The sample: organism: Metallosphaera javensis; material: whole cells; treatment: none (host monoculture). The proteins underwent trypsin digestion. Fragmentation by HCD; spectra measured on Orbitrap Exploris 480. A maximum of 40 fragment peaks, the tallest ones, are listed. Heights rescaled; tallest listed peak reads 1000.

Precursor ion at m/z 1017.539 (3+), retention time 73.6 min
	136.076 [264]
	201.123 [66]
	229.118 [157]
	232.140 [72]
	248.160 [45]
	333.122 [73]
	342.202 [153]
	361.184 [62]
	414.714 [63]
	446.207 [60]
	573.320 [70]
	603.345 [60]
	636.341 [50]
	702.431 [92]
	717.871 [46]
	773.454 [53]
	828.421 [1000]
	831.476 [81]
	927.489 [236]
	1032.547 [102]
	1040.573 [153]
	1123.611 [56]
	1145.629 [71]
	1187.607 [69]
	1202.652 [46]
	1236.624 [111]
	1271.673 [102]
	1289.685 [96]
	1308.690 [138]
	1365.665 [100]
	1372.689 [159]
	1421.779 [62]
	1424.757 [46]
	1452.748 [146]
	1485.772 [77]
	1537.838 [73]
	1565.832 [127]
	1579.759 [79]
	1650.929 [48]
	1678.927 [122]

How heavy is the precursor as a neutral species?
3049.595 Da [(m/z − 1.00728) × 3].

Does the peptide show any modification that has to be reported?
Yes. Reportable: oxidation on M18.

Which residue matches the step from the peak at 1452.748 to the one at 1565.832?
The distance between the peaks is 113.084, which fits the residue mass of leucine or isoleucine (L/I), 113.084.

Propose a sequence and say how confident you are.
RVAYIVESNLGSYILGQM[Oxidation]IVPQLEEGR
Probability correct: 99%

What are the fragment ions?
136.076  imm. Y
201.123  int VE-CO
229.118  int VE
232.140  y2
333.122  int GQM[Oxidation]
342.202  int IVE
361.184  y3
414.714  y7++
446.207  int LGQM[Oxidation]
573.320  b10++
636.341  b12-H2O++
702.431  b6
717.871  b13-H2O++
828.421  y7
831.476  b7
927.489  y8
1032.547  b9
1040.573  y9
1123.611  y10-CH4SO
1145.629  b10
1187.607  y10
1202.652  b11
1271.673  b12-H2O
1289.685  b12
1308.690  y12-CH4SO
1372.689  y12
1421.779  y13-CH4SO
1424.757  a13
1452.748  b13
1485.772  y13
1537.838  a14
1565.832  b14
1650.929  a15
1678.927  b15

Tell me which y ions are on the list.
y2, y3, y7, y8, y9, y10, y12 and y13.

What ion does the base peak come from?
Ion: y7. m/z: 828.421. Corresponds to the last 7 residues (PQLEEGR), charge 1+.